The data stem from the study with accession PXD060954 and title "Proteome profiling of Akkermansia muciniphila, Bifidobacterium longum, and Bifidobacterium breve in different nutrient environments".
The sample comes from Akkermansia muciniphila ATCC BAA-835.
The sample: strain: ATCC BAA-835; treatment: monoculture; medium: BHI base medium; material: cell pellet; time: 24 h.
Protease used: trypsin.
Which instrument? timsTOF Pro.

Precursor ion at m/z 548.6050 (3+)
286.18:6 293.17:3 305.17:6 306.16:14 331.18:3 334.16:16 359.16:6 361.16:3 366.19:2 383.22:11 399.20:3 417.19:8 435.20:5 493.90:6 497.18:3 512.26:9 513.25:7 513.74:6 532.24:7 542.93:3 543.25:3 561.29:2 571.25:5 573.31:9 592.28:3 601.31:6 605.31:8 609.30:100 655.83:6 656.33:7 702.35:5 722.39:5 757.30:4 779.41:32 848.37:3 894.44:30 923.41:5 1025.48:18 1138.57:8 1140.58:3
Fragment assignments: 383.22 y3 +HAR | 512.26 y4 +E | 609.30 y5 +P | 722.39 y6 +L | 779.41 y7 +G | 894.44 y8 +D | 1025.48 y9 +M | 513.25 y9++ | 1138.57 y10 +L | 605.31 y11++ +A | 655.83 y12++ +T | 334.16 b2 +FW | 435.20 b3 +T | 366.19 y3-NH3 | 592.28 y5-NH3 | 417.19 b3-H2O | 601.31 b5-H2O | 306.16 a2 | 542.93 parent-NH3+++ | 656.33 y12++ M+1
Leading candidate: FWTALMDGLPEHAR [0.99]
Formula: C75H110N20O20S
Calculated mass: 1642.7926 Da
Error: +0.3 ppm
Share of listed intensity explained: 77%
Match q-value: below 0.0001
From protein: Carbamoyltransferase (Amuc_1399, B2UKV0)
Residues: 64-77
Protein's organism: Akkermansia muciniphila
Neutral mass: 1642.793 Da
Stretches of unproven order: F1-W2, H12-R14